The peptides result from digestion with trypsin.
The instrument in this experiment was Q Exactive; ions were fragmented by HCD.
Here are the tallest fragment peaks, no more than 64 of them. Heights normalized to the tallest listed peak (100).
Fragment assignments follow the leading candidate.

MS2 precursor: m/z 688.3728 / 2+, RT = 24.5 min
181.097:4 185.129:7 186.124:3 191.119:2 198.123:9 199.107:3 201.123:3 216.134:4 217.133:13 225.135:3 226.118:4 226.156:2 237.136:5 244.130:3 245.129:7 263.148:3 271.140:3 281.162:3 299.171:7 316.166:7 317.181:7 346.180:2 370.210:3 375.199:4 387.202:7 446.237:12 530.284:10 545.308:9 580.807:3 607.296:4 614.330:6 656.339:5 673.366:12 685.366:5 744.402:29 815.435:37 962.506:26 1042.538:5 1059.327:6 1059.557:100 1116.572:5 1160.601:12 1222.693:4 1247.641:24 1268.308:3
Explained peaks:
375.199	y3 +AER
446.237	y4 +A
545.308	y5 +V
673.366	y6 +Q
744.402	y7 +A
815.435	y8 +A
962.506	y9 +F
1059.557	y10 +P
530.284	y10^2
1160.601	y11 +T
580.807	y11^2
1247.641	y12 +S
216.134	b2 +KS
317.181	b3 +T
656.339	y6-NH3
1042.538	y10-NH3
198.123	b2-H2O
199.107	b2-NH3
299.171	b3-H2O
614.330	b6-H2O
685.366	b7-H2O
217.133	int. PF-CO
245.129	int. PF
271.140	int. AAQ
316.166	int. PFA
370.210	int. AAQV
387.202	int. PFAA
First choice: KSTPFAAQVAAER
Estimated confidence: 0.99
Modifications: none
Calculated monoisotopic mass: 1374.7256 Da
Mass error: +4.0 ppm
Share of listed intensity explained: 85%
Order not shown by the fragments: A11-R13